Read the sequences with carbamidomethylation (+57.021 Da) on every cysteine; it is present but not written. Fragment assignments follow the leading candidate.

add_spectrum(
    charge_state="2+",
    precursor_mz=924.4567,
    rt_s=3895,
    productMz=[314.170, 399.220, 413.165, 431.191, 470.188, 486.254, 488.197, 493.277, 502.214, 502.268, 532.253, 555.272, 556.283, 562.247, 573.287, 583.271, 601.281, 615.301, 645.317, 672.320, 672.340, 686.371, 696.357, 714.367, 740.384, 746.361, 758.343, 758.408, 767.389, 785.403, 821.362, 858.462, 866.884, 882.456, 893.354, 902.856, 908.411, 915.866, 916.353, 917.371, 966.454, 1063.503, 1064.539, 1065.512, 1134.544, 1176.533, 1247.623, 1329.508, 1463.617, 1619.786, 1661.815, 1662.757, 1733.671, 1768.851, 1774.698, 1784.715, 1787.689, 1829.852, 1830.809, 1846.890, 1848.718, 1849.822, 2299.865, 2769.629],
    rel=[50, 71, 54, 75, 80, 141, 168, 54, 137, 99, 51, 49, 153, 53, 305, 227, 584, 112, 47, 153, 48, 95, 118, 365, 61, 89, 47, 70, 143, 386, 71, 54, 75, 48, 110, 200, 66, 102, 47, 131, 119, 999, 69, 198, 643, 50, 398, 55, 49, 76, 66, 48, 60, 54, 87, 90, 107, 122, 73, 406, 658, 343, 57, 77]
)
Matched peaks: 1063.503 y(9), 1134.544 y(10), 601.281 b(6), 1247.623 y(11), 785.403 b(8), 714.367 b(7), 573.287 a(6), 583.271 b(6)-18, 488.197 b(5), 767.389 b(8)-18, 966.454 y(8), 696.357 b(7)-18, 686.371 a(7), 746.361 y(6), 470.188 b(5)-18, 1619.786 y(15), 399.220 internal DGII, 413.165 b(4)-18, 532.253 y(9)^2, 314.170 internal EAL, 882.456 b(9), 672.340 y(12)-17^2
Matches: {"EVSDGIIAPGYEEEALR": 0.90}
Molecular formula: C80H126N20O30 | Theoretical neutral mass: 1846.8949 Da | Bonds covered: 7 of 16 | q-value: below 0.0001 | Precursor neutral mass: 1846.899 Da | Order taken from the database: E1-V2, S3-G5, G10-Y11, E12-R17

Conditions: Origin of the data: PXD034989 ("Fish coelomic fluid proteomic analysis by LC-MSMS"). Proteins were digested with trypsin. The instrument used was timsTOF Pro.